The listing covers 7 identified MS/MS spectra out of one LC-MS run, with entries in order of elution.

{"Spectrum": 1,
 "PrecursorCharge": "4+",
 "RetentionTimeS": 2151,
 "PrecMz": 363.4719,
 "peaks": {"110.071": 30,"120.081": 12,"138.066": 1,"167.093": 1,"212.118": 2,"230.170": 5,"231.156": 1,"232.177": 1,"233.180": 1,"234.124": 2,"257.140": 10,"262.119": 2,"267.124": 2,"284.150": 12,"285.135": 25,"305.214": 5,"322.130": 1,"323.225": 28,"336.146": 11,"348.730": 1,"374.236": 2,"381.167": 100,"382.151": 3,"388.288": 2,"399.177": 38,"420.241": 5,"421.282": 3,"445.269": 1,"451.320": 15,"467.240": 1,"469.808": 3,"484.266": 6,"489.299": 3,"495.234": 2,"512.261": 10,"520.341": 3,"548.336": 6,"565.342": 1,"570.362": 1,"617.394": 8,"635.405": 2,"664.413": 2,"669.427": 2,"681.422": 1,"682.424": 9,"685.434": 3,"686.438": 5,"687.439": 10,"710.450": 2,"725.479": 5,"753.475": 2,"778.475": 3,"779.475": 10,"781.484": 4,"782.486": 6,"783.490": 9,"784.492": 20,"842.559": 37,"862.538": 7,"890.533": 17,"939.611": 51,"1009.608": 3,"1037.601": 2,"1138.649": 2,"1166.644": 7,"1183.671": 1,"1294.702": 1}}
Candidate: [TMTpro]-HFNLPSK[TMTpro], 90%
Monoisotopic mass: 1449.8589 Da
Peak annotations: 110.071 = imm H, 451.320 = y1, 120.081 = imm F, 617.394 = y3-H2O, 862.538 = y5, 305.214 = cleaved tag, 520.341 = y2-H2O, 1009.608 = y6, 635.405 = y3

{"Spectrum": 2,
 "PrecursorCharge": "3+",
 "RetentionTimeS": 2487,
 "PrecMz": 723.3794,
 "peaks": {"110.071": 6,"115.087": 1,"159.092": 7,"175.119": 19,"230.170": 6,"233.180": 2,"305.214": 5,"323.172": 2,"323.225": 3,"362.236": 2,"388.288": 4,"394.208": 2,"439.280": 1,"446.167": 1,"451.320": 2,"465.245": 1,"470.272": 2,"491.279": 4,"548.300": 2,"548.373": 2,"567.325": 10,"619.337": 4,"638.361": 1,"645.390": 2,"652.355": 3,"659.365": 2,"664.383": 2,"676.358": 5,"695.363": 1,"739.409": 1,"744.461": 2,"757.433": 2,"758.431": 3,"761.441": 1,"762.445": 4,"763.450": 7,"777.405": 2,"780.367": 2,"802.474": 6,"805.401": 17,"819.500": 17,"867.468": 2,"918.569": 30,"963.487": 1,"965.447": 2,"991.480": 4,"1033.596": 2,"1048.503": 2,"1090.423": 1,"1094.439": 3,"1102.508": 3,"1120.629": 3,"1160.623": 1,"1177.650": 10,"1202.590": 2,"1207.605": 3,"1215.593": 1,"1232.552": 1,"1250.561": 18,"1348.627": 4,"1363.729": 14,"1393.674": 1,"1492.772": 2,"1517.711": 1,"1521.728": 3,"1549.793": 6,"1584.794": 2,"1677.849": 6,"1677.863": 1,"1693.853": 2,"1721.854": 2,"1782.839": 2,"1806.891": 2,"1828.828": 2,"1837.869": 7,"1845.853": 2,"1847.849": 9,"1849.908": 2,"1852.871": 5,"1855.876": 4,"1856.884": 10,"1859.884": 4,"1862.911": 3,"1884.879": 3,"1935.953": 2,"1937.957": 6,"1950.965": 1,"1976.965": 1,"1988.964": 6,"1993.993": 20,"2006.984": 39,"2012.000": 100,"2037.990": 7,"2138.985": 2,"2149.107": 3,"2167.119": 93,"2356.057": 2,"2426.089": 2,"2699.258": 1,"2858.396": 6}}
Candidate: [TMTpro]-GEGAGEWGSDVPK[TMTpro]DR, 99%
Monoisotopic mass: 2167.1155 Da
Peak annotations: 918.569 = y5, 175.119 = y1, 1250.561 = b10, 805.401 = b6, 819.500 = y4, 1363.729 = y9, 1177.650 = y8, 159.092 = imm W, 1549.793 = y11, 802.474 = y4-NH3, 1677.849 = y13, 305.214 = cleaved tag, 676.358 = b5, 619.337 = b4, 491.279 = b2, 991.480 = b7, 1120.629 = y7, 548.300 = b3, 777.405 = a6, 1806.891 = y14, 1033.596 = y6, 645.390 = PK[TMTpro]D internal, 744.461 = DVPK[TMTpro] internal, 1048.503 = b8, 1492.772 = y10, 362.236 = b1, 963.487 = a7, 1232.552 = b10-H2O, 1160.623 = y8-NH3, 446.167 = WGSD internal

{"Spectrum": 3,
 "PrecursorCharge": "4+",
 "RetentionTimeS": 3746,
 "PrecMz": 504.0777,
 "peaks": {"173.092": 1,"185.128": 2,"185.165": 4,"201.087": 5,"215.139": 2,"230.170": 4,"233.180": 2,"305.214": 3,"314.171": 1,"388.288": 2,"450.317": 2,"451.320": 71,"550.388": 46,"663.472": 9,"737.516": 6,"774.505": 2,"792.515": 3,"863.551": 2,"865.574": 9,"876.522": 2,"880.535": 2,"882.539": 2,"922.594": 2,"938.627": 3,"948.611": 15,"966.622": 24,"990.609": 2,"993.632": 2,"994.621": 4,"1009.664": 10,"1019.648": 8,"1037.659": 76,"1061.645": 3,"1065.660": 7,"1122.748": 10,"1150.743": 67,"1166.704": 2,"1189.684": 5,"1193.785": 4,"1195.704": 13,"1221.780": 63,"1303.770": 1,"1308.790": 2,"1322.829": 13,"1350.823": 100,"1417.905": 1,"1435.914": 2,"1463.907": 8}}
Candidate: [TMTpro]-K[TMTpro]QTALAELVK[TMTpro], 99%
Monoisotopic mass: 2012.2815 Da
Peak annotations: 1350.823 = b7, 1037.659 = b4, 451.320 = y1, 1150.743 = b5, 1221.780 = b6, 550.388 = y2, 966.622 = b3, 948.611 = b3-H2O, 1322.829 = a7, 1009.664 = a4, 1122.748 = a5, 865.574 = b2, 663.472 = y3, 1463.907 = b8, 1019.648 = b4-H2O, 737.516 = b1, 201.087 = AE internal, 1193.785 = a6, 792.515 = y4, 305.214 = cleaved tag, 938.627 = a3, 1435.914 = a8, 863.551 = y5, 774.505 = y4-H2O, 185.128 = AL internal, 173.092 = TA internal, 314.171 = LAE internal

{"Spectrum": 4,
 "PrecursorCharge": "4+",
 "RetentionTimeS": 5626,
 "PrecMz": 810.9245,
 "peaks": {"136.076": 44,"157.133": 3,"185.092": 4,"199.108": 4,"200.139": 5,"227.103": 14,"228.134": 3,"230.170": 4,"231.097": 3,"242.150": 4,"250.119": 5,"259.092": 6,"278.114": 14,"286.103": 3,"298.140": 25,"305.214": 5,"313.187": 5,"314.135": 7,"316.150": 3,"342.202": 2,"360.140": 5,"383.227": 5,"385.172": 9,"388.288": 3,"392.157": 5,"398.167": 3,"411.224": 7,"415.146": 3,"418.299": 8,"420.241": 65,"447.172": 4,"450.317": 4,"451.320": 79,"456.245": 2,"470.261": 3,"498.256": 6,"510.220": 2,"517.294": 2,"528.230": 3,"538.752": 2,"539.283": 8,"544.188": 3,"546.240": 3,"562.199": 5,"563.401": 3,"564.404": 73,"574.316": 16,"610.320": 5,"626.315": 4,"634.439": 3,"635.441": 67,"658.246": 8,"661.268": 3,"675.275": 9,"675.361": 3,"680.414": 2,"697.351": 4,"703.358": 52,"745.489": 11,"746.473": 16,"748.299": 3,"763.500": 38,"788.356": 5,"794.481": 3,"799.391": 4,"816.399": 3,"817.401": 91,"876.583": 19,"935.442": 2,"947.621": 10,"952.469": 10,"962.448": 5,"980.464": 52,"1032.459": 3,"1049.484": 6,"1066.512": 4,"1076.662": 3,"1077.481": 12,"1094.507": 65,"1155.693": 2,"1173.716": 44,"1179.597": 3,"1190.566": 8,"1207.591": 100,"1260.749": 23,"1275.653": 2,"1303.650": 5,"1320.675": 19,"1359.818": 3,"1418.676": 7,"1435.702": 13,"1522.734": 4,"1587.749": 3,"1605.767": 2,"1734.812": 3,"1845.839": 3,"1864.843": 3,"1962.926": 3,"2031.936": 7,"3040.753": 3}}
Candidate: [TMTpro]-DPGENYNLLDSTEEVSPEALQALK[TMTpro], 99%
Monoisotopic mass: 3239.6695 Da
Peak annotations: 1207.591 = b8, 817.401 = b5, 451.320 = y1, 564.404 = y2, 635.441 = y3, 420.241 = b1, 1094.507 = b7, 980.464 = b6, 703.358 = b4, 1173.716 = y8, 136.076 = imm Y, 763.500 = y4, 298.140 = PEA internal, 1260.749 = y9, 1320.675 = b9, 876.583 = y5, 574.316 = b3, 746.473 = y4-NH3, 227.103 = PE internal, 278.114 = NY internal, 1435.702 = b10, 1077.481 = b7-NH3, 745.489 = y4-H2O, 947.621 = y6, 952.469 = a6, 675.275 = PGENYN internal, 385.172 = SPEA internal, 1190.566 = b8-NH3, 539.283 = PEALQ internal, 411.224 = PEAL internal, 1418.676 = b10-NH3, 314.135 = SPE internal, 259.092 = EE internal, 962.448 = b6-H2O, 313.187 = ALQ internal, 250.119 = NY-CO internal, 610.320 = PEALQA internal, 392.157 = NYN internal, 1303.650 = b9-NH3, 360.140 = TEE internal, 305.214 = cleaved tag, 200.139 = NL-CO internal, 199.108 = PE-CO internal, 1066.512 = a7, 1522.734 = b11, 242.150 = LQ internal, 185.092 = SP internal, 799.391 = b5-H2O, 447.172 = STEE internal, 231.097 = TE internal, 1864.843 = b14-NH3, 1359.818 = y10, 398.167 = PGEN internal, 228.134 = NL internal, 1734.812 = b13-H2O, 316.150 = LDS internal, 1076.662 = y7, 1179.597 = a8, 1962.926 = b15-H2O, 675.361 = a4, 456.245 = NLLD internal, 517.294 = b2, 1605.767 = b12-H2O, 680.414 = y10++, 342.202 = LLD internal

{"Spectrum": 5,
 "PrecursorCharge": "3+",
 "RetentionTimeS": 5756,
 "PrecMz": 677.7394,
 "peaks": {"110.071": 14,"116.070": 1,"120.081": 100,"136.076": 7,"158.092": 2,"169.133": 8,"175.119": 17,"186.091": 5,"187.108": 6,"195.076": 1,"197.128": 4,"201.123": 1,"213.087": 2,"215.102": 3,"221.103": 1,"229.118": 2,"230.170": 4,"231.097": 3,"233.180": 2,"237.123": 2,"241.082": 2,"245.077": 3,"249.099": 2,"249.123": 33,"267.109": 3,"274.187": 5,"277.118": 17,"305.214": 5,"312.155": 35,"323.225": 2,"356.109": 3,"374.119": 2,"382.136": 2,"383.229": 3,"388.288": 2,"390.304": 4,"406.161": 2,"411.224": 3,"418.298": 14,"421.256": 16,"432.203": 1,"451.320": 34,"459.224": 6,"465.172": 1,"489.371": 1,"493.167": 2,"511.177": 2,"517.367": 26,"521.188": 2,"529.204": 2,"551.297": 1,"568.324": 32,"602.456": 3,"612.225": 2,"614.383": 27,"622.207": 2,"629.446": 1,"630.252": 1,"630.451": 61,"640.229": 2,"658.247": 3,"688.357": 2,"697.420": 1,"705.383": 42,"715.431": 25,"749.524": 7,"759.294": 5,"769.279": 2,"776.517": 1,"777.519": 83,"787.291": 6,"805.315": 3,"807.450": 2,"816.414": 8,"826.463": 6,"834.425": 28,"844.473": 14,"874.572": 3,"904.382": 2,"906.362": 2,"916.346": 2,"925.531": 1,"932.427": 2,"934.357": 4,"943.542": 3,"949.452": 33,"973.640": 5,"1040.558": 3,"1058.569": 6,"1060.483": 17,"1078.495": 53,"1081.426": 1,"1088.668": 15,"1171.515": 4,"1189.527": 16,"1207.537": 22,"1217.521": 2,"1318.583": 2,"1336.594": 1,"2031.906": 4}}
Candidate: [TMTpro]-IVIFPVDVETYK[TMTpro], 99%
Monoisotopic mass: 2030.1949 Da
Peak annotations: 120.081 = imm F, 777.519 = b4, 630.451 = b3, 312.155 = PVD internal, 451.320 = y1, 614.383 = y2, 517.367 = b2, 715.431 = y3, 1088.668 = b7, 418.298 = b1, 844.473 = y4, 169.133 = PV-CO internal, 749.524 = a4, 136.076 = imm Y, 459.224 = FPVD internal, 187.108 = VD-CO internal, 1058.569 = y6, 826.463 = y4-H2O, 305.214 = cleaved tag, 973.640 = b6, 197.128 = PV internal, 390.304 = a1, 874.572 = b5, 602.456 = a3, 215.102 = VD internal, 1040.558 = y6-H2O, 943.542 = y5, 411.224 = PVDV internal, 231.097 = ET internal, 213.087 = ET-H2O internal, 229.118 = VE internal, 697.420 = y3-H2O, 201.123 = VE-CO internal, 925.531 = y5-H2O, 489.371 = a2

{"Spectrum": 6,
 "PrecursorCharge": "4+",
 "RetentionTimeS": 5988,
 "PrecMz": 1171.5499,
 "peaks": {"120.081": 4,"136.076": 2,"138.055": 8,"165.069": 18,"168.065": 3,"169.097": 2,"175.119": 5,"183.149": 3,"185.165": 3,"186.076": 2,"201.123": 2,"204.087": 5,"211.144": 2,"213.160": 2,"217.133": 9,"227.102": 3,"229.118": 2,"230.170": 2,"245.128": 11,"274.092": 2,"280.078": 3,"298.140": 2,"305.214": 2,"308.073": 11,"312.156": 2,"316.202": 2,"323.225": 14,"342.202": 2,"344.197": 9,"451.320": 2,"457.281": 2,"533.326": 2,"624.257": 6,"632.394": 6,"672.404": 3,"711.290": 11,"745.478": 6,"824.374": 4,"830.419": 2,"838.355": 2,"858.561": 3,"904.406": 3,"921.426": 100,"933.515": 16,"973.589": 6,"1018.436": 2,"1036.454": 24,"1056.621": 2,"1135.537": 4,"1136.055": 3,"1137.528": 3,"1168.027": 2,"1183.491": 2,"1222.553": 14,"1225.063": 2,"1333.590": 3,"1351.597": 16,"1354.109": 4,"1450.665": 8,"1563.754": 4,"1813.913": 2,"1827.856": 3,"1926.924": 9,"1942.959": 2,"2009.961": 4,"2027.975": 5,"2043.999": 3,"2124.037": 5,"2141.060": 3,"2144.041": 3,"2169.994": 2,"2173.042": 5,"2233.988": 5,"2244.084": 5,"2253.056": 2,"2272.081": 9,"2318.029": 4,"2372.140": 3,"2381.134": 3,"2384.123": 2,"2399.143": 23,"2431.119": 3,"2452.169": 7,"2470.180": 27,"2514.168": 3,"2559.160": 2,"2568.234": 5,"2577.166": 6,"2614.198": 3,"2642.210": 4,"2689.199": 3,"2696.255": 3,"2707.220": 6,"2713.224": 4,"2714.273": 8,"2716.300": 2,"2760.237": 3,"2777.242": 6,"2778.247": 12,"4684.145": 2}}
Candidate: [TMTpro]-M[Oxidation]C[Carbamidomethyl]PETEEQEDDHLSIVTLEEAPFVIVESVDPLSGTC[Carbamidomethyl]MR, 90%
Monoisotopic mass: 4682.1709 Da
Peak annotations: 921.426 = y8, 1036.454 = y9, 1351.597 = y12, 1222.553 = y11, 2778.247 = b21 isotope, 711.290 = y6, 245.128 = PF internal, 344.197 = PFV internal, 217.133 = PF-CO internal, 1450.665 = y13, 2577.166 = b19, 624.257 = y5, 2777.242 = b21, 2233.988 = b16, 175.119 = y1, 824.374 = y7, 2642.210 = b20-CH4SO, 120.081 = imm F, 1563.754 = y14, 2318.029 = b17-NH3, 183.149 = PL-CO internal, 185.165 = IV-CO internal, 1333.590 = y12-H2O, 2760.237 = b21-NH3, 904.406 = y8-NH3, 2689.199 = b20-NH3, 227.102 = PE internal, 229.118 = VE internal, 457.281 = PFVI internal, 213.160 = IV internal, 2169.994 = b16-CH4SO, 298.140 = EAP internal, 312.156 = VDP internal, 2559.160 = b19-H2O, 1018.436 = y9-H2O, 211.144 = PL internal, 305.214 = cleaved tag, 169.097 = AP internal, 201.123 = LS internal, 2384.123 = b18-CH4SO, 1168.027 = b17++, 342.202 = IVE internal

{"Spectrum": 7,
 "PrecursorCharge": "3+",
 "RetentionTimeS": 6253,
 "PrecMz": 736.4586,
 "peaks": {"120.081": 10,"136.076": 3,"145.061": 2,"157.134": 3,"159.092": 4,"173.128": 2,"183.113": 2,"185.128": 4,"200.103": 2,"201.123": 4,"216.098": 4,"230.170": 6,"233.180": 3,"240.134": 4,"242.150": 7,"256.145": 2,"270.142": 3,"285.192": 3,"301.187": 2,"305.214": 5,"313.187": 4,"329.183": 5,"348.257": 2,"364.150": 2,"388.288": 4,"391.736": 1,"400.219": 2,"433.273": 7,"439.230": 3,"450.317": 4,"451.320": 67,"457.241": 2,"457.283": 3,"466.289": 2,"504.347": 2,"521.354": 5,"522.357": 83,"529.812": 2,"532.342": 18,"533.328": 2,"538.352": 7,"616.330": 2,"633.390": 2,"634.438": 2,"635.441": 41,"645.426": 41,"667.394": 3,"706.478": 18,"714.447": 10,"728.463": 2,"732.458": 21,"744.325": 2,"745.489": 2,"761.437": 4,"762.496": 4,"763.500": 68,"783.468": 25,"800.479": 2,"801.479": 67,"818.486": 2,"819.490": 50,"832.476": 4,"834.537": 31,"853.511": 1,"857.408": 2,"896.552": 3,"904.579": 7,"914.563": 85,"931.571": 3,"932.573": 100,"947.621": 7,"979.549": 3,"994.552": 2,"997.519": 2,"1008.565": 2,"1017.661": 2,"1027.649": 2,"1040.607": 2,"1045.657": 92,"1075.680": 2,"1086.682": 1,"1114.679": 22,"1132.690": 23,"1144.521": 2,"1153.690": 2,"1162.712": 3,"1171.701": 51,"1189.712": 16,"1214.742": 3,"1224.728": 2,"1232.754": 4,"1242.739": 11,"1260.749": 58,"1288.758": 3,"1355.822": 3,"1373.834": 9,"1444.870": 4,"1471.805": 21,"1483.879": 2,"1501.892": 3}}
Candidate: [TMTpro]-QVLSSLLSGALAGALAK[TMTpro], 99%
Monoisotopic mass: 2206.3546 Da
Peak annotations: 932.573 = b6, 1045.657 = b7, 914.563 = b6-H2O, 522.357 = y2, 763.500 = y5, 801.479 = b5-H2O, 451.320 = y1, 1260.749 = b10, 1171.701 = b9-H2O, 819.490 = b5, 645.426 = b3, 635.441 = y3, 834.537 = y6, 1132.690 = b8, 1114.679 = b8-H2O, 732.458 = b4, 532.342 = b2, 706.478 = y4, 1189.712 = b9, 1242.739 = b10-H2O, 714.447 = b4-H2O, 1373.834 = b11, 433.273 = b1, 242.150 = GAL internal, 904.579 = a6, 947.621 = y7, 305.214 = cleaved tag, 329.183 = LSGA internal, 1444.870 = b12, 216.098 = SGA internal, 1232.754 = a10, 185.128 = AL internal, 313.187 = GALA internal, 201.123 = LS internal, 1501.892 = b13, 157.134 = AL-CO internal, 1162.712 = y10, 1355.822 = b11-H2O, 200.103 = AGA internal, 1017.661 = a7, 1027.649 = b7-H2O, 173.128 = LS-CO internal, 1075.680 = y9, 1483.879 = b13-H2O, 145.061 = SG internal, 183.113 = LS-H2O internal, 504.347 = a2

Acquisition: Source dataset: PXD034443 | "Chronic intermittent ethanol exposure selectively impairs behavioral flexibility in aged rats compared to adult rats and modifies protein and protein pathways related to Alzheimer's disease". Taxonomy: Rattus norvegicus. Experimental condition: material: hippocampus; time: young adult (8 weeks old at start); tmt mix: ethanol gavage and water gavage rats; fraction: 15. Cleavage enzyme: trypsin. Which instrument? Q Exactive HF.